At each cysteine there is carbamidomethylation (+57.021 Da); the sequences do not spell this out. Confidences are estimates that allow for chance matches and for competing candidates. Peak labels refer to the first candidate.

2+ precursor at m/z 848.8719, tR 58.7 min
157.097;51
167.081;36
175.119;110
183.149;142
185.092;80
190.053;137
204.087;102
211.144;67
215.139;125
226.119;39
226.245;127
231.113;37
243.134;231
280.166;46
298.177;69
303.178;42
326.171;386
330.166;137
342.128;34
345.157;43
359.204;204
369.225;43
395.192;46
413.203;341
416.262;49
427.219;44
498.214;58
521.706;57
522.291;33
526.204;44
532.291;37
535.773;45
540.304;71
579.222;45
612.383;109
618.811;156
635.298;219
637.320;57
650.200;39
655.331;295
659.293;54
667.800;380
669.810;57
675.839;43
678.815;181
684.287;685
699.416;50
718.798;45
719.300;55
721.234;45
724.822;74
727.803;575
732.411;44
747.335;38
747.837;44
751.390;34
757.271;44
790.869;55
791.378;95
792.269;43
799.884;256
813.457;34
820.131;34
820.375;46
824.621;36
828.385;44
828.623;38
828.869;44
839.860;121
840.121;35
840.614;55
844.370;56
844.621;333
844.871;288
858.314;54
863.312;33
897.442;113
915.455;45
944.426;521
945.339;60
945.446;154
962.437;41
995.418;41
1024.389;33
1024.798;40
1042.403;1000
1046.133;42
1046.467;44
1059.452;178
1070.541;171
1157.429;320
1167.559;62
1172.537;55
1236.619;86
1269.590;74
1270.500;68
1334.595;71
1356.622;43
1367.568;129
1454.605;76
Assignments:
| m/z | ion |
|---|---|
| 1042.40 | y9 |
| 684.29 | y12++ |
| 727.80 | y13++ |
| 944.43 | y9-H3PO4 |
| 326.17 | PID internal |
| 413.20 | SPID internal |
| 1157.43 | y10 |
| 655.33 | b6 |
| 799.88 | precursor-H3PO4++ |
| 243.13 | b2 |
| 635.30 | y12-H3PO4++ |
| 359.20 | y3 |
| 678.82 | y13-H3PO4++ |
| 1059.45 | y10-H3PO4 |
| 183.15 | PI-CO internal |
| 330.17 | b3 |
| 1367.57 | y12 |
| 215.14 | a2 |
| 839.86 | precursor-H2O++ |
| 175.12 | y1 |
| 185.09 | SP internal |
| 1454.61 | y13 |
| 1269.59 | y12-H3PO4 |
| 540.30 | b5 |
| 298.18 | SPI internal |
| 211.14 | PI internal |
| 637.32 | b6-H2O |
| 521.71 | y9++ |
| 719.30 | y13-H2O++ 13C |
| 1172.54 | y11-H3PO4 |
| 858.31 | y7 |
| 659.29 | y6-H3PO4 |
| 157.10 | SP-CO internal |
| 280.17 | SPI-H2O internal |
| 579.22 | y10++ |
| 718.80 | y13-H2O++ |
| 427.22 | b4 |
| 757.27 | y6 |
| 526.20 | y4 |
| 1356.62 | y13-H3PO4 |
| 167.08 | SP-H2O internal |
| 1024.39 | y9-H2O |
| 522.29 | b5-H2O |
Top hit: LESPIDPSTCAS[Phospho]PSR [90%]
Calculated mass: 1695.7175 Da | Precursor error: +6.9 ppm | Explained intensity: 63% | Cleavages seen: 10 of 14 | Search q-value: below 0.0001 | Observed mass: 1695.729 Da

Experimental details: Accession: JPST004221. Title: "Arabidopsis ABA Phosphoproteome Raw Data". The specimen is from Arabidopsis thaliana. The sample: strain: Col-0; genotype: wild type; material: shoot; treatment: abscisic acid (ABA); dose: 50 µM; time: 90 min; extract: phosphopeptide enrichment (HAMMOC). The protease here was trypsin. Instrument = Q Exactive; fragmentation = HCD.